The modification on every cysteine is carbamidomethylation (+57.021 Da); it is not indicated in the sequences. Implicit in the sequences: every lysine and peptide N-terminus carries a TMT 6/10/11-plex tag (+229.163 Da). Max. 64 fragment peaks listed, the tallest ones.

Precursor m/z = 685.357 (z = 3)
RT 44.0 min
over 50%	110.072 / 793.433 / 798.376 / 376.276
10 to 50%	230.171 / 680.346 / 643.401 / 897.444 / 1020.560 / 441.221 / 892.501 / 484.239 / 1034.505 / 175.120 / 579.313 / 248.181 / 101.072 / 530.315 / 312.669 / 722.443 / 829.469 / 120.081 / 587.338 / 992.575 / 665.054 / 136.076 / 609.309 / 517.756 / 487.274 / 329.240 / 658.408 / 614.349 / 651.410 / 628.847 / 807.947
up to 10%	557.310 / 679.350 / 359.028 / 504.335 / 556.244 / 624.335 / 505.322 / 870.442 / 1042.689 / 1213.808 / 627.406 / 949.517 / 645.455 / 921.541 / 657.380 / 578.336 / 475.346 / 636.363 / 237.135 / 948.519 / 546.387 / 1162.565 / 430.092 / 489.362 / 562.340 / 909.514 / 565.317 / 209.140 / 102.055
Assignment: SYEALVQHVIEDHER (0.99)
Molecular formula: C87[13C]4H141N24[15N]O29 | Monoisotopic mass: 2053.0432 Da | Bond coverage: 10 of 14 | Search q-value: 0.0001 | Organism: Rattus norvegicus
Assignments: {"175.120": "y1", "441.221": "y3", "556.244": "y4", "798.376": "y6", "897.444": "y7", "1034.505": "y8", "517.756": "y8++", "1162.565": "y9", "609.309": "b3", "680.346": "b4", "793.433": "b5", "892.501": "b6", "1020.560": "b7", "579.313": "b8++", "628.847": "b9++", "679.350": "prec-H2O+++", "209.140": "internal-HV-CO", "237.135": "internal-HV", "101.072": "imm. Q", "102.055": "imm. E", "110.072": "imm. H", "136.076": "imm. Y", "230.171": "intact tag"}

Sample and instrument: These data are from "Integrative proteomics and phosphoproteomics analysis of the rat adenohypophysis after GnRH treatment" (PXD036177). In terms of species, the sample is from Rattus norvegicus. The study asks how gonadotropin-releasing hormone (GnRH) stimulation changes protein abundance and protein phosphorylation in the rat adenohypophysis, in relation to FSH synthesis and secretion. Male rats received a GnRH analog (gonadorelin) or served as negative controls, three pooled replicates per group. Samples were TMT-labelled, combined, fractionated by high-pH HPLC and analysed for the proteome and an IMAC-enriched phosphoproteome. Sample details: material: adenohypophysis; multiplexed conditions: negative control and GnRH (gonadorelin) treated. enzyme=trypsin. The measurements used Q Exactive HF as the mass spectrometer and HCD for fragmentation.